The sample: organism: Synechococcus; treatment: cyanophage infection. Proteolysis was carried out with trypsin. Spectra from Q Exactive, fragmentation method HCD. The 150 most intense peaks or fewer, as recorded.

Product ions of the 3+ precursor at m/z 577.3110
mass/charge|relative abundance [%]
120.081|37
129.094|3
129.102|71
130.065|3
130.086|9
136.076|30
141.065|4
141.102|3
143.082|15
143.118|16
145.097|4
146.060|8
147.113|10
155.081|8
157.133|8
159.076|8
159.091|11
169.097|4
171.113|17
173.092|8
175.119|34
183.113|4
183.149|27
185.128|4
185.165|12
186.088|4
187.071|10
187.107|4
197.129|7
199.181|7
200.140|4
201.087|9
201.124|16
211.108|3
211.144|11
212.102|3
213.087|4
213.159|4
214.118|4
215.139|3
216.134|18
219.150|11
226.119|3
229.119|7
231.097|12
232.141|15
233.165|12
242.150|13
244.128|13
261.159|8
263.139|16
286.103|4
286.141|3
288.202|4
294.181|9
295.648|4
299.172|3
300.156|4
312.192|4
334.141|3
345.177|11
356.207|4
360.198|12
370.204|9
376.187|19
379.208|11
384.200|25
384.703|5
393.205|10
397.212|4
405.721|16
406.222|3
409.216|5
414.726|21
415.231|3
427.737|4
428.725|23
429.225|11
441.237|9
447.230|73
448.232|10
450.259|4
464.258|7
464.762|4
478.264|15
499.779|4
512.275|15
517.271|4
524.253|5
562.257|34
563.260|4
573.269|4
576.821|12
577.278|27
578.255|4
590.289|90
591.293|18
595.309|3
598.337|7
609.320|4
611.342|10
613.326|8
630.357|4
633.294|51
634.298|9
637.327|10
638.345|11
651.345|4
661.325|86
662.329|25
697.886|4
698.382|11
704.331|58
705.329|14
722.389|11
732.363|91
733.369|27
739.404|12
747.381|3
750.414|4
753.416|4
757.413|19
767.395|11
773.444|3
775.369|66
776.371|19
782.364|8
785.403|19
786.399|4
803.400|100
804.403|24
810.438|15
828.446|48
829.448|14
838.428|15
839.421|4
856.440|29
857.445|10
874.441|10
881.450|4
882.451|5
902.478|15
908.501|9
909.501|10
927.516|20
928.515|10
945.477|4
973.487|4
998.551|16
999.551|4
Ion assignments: none made
Putative peptide: no reliable match
Measured neutral mass: 1728.911 Da